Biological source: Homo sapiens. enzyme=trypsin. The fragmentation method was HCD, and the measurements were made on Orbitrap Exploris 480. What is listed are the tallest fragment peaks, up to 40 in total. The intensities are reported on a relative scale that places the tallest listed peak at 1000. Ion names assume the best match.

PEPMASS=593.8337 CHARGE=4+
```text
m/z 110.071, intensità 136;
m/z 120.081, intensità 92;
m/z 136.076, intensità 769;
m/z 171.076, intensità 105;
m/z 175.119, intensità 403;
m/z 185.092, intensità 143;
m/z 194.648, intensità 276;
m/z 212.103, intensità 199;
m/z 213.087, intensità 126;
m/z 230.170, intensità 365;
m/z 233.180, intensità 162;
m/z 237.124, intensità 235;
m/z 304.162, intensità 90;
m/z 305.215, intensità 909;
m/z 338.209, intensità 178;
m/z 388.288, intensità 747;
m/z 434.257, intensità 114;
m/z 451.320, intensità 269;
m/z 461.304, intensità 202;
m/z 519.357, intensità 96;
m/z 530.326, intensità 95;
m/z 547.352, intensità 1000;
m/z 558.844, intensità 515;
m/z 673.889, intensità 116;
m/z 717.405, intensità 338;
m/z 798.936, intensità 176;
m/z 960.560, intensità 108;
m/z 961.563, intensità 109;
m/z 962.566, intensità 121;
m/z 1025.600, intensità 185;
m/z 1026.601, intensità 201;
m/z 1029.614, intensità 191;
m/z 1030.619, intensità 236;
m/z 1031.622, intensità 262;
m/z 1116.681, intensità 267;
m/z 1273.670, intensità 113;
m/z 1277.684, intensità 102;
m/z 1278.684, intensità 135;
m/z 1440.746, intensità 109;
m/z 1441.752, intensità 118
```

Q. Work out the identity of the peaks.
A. 136.076 [imm. Y]; 175.119 [y1]; 305.215 [whole tag]; 338.209 [b3 2+]; 519.357 [a2]; 530.326 [b2-NH3]; 547.352 [b2]; 558.844 [y7 2+]; 673.889 [y9 2+]; 717.405 [y10 2+]; 798.936 [y11 2+]; 1116.681 [y7]

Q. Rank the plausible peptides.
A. NK[+304.2071]QTYSTEPNNLK[+304.2071]AR
Confidence: firm, 99%

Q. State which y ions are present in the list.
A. y1, y7, y9, y10 and y11.